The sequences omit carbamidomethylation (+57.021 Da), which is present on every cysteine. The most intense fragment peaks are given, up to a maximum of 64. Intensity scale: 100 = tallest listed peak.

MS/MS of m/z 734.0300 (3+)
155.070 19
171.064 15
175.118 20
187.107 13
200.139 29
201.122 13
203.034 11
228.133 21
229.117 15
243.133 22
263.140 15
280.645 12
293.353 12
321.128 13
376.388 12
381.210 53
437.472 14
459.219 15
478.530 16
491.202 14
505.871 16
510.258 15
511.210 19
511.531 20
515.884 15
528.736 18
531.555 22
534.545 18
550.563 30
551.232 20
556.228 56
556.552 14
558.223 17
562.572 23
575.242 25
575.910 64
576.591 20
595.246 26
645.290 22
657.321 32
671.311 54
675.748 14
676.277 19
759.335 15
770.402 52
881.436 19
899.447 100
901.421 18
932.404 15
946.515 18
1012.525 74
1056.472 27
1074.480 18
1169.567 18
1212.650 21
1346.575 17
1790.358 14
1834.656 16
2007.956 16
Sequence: YHEQLSTQSLIELFESFK at M+1
Est. probability: 0.90
Formula: C101H151N23O32
Monoisotopic mass: 2198.0895 Da
Species: Homo sapiens
Precursor neutral mass: 2199.068 Da (M+1 peak)
Residues the ladder does not order: Y1-Q4, S6-Q8, S16-K18
Explained peaks: 899.45 is y7, 1012.53 is y8, 671.31 is b5, 381.21 is y3, 770.40 is y6, 657.32 is y5, 1056.47 is b9-H2O, 1212.65 is y10, 881.44 is y7-H2O, 1074.48 is b9, 901.42 is b15-NH3++, 1169.57 is b10-H2O, 528.74 is b9-H2O++, 558.22 is b4, 510.26 is y4

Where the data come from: The biological material was derived from Homo sapiens. The sample: material: cultured cells; medium: RPMI 1640 with 10% fetal calf serum. Enzymatic digestion was performed using trypsin. Fragmented using HCD.